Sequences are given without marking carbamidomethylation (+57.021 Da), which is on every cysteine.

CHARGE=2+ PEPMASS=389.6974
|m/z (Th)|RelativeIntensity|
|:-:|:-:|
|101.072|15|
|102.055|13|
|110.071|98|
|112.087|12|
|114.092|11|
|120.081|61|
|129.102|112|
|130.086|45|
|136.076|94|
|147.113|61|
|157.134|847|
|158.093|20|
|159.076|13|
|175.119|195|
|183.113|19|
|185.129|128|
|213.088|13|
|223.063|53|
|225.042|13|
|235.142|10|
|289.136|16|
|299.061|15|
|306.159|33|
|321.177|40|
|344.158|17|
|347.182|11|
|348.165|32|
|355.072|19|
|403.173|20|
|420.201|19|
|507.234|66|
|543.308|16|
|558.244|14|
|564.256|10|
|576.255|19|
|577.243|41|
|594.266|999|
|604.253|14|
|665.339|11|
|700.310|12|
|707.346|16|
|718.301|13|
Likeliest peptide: AISSNMR
Est. probability: 0.99
Runners-up: none
Mods: none | Chemical formula: C30H55N11O11S | Monoisotopic mass: 777.3803 Da | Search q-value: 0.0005 | Protein: Protein-glutamine gamma-glutamyltransferase K (TGM1, P22735) | Protein positions: 531-537 | Observed mass: 777.380 Da | Residues the ladder does not order: none
Matched peaks: 175.12 y1, 306.16 y2, 420.20 y3, 507.23 y4, 594.27 y5, 707.35 y6, 185.13 b2, 158.09 y1-NH3, 289.14 y2-NH3, 403.17 y3-NH3, 576.26 y5-H2O, 577.24 y5-NH3, 157.13 a2, 112.09 Imm-R-NH3

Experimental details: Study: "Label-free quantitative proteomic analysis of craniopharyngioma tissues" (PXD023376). Sample organism: Homo sapiens. Peptides were produced with trypsin as the protease. Instrument: Q Exactive Plus, HCD.